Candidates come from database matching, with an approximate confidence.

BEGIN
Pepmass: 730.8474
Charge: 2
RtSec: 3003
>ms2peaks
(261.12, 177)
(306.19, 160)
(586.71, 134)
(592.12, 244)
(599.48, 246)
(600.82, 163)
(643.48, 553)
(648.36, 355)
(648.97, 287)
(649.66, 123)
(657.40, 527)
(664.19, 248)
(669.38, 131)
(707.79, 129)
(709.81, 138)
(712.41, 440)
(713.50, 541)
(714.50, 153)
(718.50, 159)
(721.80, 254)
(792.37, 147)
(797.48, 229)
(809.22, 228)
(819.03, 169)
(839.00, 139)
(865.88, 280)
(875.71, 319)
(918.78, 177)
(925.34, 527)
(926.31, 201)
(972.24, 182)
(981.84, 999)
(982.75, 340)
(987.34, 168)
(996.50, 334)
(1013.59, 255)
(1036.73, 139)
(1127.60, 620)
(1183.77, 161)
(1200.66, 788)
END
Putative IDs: {"WFNSEKGFGFIE": 0.99}
PTMs: none
Molecular formula: C71H93N15O19
Calculated monoisotopic mass: 1459.6772 Da
Error: +2.1 ppm
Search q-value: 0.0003
Specificity: one end was not made by the enzyme
Peaks accounted for:
261.12,y2
306.19,a2
600.82,b10++
657.40,b11++
664.19,b5
669.38,y6
721.80,p-H2O++
792.37,b6
797.48,y7
996.50,b8
1013.59,y9
1127.60,y10
1200.66,b10

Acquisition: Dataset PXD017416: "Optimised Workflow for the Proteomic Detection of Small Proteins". Biological source: Bacillus subtilis subsp. subtilis str. 168. Conditions of this sample: strain: 168 trp+; material: cells (intracellular proteins); extract: Arg-C digest; method: LTQ Orbitrap Elite, CID. Acquired with CID fragmentation. Fragment tolerance: 0.5 m/z.